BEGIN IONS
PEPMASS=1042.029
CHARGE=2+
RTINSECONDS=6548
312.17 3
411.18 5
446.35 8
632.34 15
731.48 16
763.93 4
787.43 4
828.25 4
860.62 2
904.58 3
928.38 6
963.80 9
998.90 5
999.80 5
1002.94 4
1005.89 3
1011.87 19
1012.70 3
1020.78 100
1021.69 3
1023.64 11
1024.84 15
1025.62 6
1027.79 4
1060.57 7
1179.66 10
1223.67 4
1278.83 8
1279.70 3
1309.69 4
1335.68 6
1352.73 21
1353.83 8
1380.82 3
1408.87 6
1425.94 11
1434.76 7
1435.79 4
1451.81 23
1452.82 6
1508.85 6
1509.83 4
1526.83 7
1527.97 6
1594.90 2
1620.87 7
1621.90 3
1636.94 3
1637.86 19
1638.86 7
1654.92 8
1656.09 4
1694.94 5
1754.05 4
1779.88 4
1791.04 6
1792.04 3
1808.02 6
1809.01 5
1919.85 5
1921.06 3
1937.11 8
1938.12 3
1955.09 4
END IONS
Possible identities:
#1 (+43.01)-NATVQTFVRYEVGEGIEK	90%
Chemical formula: C91H143N25O31
Calculated mass: 2082.0382 Da
Intensity explained: 61%
Backbone bonds with an ion: 15 of 17
Protein's organism: Bacillus subtilis
Neutral mass: 2082.043 Da
Peak assignments:
| m/z | ion |
|---|---|
| 312.17 | b3-H2O |
| 411.18 | b4-H2O |
| 446.35 | y4 |
| 632.34 | y6 |
| 731.48 | y7 |
| 763.93 | y13 2+ |
| 787.43 | b7-H2O |
| 828.25 | y14 2+ |
| 860.62 | y8 |
| 904.58 | b8 |
| 963.80 | y17 2+ |
| 1023.64 | y9 |
| 1060.57 | b9 |
| 1179.66 | y10 |
| 1223.67 | b10 |
| 1278.83 | y11 |
| 1279.70 | y11 isotope |
| 1335.68 | b11-NH3 |
| 1352.73 | b11 |
| 1353.83 | b11 isotope |
| 1408.87 | y12-NH3 |
| 1425.94 | y12 |
| 1434.76 | b12-NH3 |
| 1435.79 | b12-NH3 isotope |
| 1451.81 | b12 |
| 1452.82 | b12 isotope |
| 1526.83 | y13 |
| 1527.97 | y13 isotope |
| 1620.87 | b14-NH3 |
| 1621.90 | b14-NH3 isotope |
| 1636.94 | y14-H2O |
| 1637.86 | b14 |
| 1638.86 | b14 isotope |
| 1654.92 | y14 |
| 1656.09 | y14 isotope |
| 1694.94 | b15 |
| 1754.05 | y15 |
| 1779.88 | a16 |
| 1791.04 | b16-NH3 |
| 1792.04 | b16-NH3 isotope |
| 1808.02 | b16 |
| 1809.01 | b16 isotope |
| 1937.11 | b17 |
| 1938.12 | b17 isotope |

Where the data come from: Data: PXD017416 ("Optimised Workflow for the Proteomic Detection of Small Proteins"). Organism of origin: Bacillus subtilis subsp. subtilis str. 168. Sample conditions: strain: 168 trp+; material: cells; extract: Lys-C digest; method: LTQ Orbitrap Elite, CID. How were the ions fragmented? By CID. Fragment masses are of low resolution, good to about 0.5 m/z.